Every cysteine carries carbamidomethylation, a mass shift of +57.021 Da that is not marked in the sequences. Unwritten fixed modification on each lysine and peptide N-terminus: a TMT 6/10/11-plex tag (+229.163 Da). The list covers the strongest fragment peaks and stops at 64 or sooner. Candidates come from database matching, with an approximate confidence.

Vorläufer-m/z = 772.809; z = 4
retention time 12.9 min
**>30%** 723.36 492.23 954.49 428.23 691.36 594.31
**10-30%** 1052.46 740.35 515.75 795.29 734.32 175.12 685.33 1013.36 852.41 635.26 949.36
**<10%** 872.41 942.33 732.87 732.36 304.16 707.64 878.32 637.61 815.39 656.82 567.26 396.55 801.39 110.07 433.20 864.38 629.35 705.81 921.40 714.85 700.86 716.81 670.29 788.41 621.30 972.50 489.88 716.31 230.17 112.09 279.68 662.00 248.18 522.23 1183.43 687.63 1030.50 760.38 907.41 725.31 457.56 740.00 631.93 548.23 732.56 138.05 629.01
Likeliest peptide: GHERDHS[+79.9663]PNAGPYNSM[+15.9949]AM[+15.9949]CSDEER
Assignment confidence: 99%
Calculated mass: 3087.2109 Da
Residues whose order the peaks leave open: G1-N9, S15-M16
Fragment matches:
| m/z | ion |
|---|---|
| 110.07 | H immonium |
| 112.09 | R-NH3 immonium |
| 175.12 | y1 |
| 230.17 | cleaved tag |
| 304.16 | y2 |
| 433.20 | y3 |
| 489.88 | b11³⁺ |
| 515.75 | b7-H3PO4²⁺ |
| 522.23 | b12³⁺ |
| 548.23 | y4 |
| 621.30 | b9-H3PO4²⁺ |
| 635.26 | y5 |
| 656.82 | b10-H3PO4²⁺ |
| 670.29 | b9²⁺ |
| 685.33 | b11-H3PO4²⁺ |
| 705.81 | b10²⁺ |
| 725.31 | b11-H2O²⁺ |
| 734.32 | b11²⁺ |
| 795.29 | y6 |
| 815.39 | b13-H3PO4²⁺ |
| 864.38 | b13²⁺ |
| 872.41 | b14-H3PO4²⁺ |
| 878.32 | y7-CH4SO |
| 921.40 | b14²⁺ |
| 942.33 | y7 |
| 949.36 | y8-CH4SO |
| 1013.36 | y8 |
| 1030.50 | b7-H3PO4 |
| 1183.43 | y10-CH4SO |

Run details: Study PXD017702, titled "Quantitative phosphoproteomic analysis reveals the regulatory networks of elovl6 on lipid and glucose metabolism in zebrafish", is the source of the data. Organism of origin: Danio rerio. The study asks how loss of the fatty acid elongase elovl6 rewires lipid and glucose metabolism in zebrafish liver. Livers of wild-type and elovl6 knockout fish (three fish pooled per sample, three samples per genotype) were analysed by transcriptomics, TMT proteomics and TMT phosphoproteomics. These runs are high-pH fractions of one TMT-labelled, phosphopeptide-enriched pool holding both genotypes. Experimental condition: material: liver; extract: IMAC phosphopeptide enrichment; tmt mix: wild type and elovl6 knockout livers. Protease for the digest: trypsin. Peptides were fragmented with HCD and the spectra were recorded on Q Exactive Plus.